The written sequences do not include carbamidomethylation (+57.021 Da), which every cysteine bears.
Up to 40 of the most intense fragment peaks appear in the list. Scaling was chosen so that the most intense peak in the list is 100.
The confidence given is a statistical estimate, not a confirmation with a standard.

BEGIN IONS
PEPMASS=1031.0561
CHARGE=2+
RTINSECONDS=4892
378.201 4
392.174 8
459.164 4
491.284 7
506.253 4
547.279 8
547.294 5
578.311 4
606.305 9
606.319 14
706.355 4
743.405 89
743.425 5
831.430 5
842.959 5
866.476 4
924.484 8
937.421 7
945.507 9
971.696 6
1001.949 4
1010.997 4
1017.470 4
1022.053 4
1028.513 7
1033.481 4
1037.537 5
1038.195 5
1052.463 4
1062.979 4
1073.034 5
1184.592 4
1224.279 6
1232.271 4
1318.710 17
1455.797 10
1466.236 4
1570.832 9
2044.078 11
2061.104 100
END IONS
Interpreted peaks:
547.279 → y5+
743.405 → y7+
1455.797 → y13+
1570.832 → y14+
378.201 → b3+
491.284 → b4+
606.319 → b5+
831.430 → b7+
1318.710 → b11+
1022.053 → precursor-H2O++
2061.104 → precursor+
Putative peptide: TIYIDPQLFNIPVSIGDR [strong, 90%]
Modified residues: none
Formula: C95H149N23O28
Calculated mass: 2060.0942 Da
Precursor error: +1.7 ppm
Cleavages seen: 6 of 17
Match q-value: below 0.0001
Precursor neutral mass: 2060.098 Da
Residues the ladder does not order: T1-Y3, P6-Q7, L8-I11, P12-V13, S14-R18

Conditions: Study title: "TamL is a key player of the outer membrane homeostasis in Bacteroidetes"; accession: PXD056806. Material from Flavobacterium johnsoniae was analysed. The sample: medium: CYE medium. Enzymatic digestion was performed using trypsin. Data acquired on timsTOF Pro.